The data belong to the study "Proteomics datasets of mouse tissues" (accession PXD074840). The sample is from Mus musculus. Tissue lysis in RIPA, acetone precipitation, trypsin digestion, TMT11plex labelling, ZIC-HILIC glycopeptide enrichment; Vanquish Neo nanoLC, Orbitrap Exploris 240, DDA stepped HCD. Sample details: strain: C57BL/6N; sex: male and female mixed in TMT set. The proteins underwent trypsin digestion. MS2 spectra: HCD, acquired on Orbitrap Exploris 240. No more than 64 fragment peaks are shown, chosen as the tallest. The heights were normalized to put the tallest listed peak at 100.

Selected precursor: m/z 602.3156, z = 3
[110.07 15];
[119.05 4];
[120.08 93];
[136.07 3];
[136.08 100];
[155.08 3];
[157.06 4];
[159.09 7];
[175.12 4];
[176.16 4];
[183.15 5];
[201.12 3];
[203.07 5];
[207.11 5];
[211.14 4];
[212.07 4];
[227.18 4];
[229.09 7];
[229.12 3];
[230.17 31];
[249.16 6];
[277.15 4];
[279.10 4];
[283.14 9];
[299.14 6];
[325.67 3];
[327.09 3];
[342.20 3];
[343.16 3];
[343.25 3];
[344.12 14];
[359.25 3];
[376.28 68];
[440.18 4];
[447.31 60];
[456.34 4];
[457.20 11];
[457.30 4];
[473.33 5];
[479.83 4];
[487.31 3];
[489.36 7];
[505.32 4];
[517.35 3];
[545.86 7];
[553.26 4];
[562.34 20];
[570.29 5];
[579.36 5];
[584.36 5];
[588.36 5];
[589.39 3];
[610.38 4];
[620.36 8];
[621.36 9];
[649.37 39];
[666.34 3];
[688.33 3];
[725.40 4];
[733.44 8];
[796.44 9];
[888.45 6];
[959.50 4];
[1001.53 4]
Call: NNDLILYYFSDAK(+229.16) (high, 99%)
Mods: a TMT 6/10/11-plex tag on K13
Molecular formula: C81[13C]4H126N17[15N]O25
Monoisotopic mass: 1803.9246 Da
Matched intensity: 73%
Backbone bonds with an ion: 10 of 12
Measured neutral mass: 1803.925 Da
Order taken from the database: L6-Y7
Peak annotations: 120.08 imm F, 136.08 imm Y, 201.12 int DL-CO, 203.07 int SD, 212.07 b2-NH3, 227.18 int LI, 229.09 b2, 229.12 int DL, 230.17 whole tag, 249.16 int LY-CO, 277.15 int LY, 327.09 b3-NH3, 342.20 int DLI, 343.16 int NDL, 344.12 b3, 359.25 y1-NH3, 376.28 y1, 440.18 b4-NH3, 447.31 y2, 457.20 b4, 553.26 b5-NH3, 562.34 y3, 570.29 b5, 649.37 y4, 666.34 b6-NH3, 796.44 y5, 959.50 y6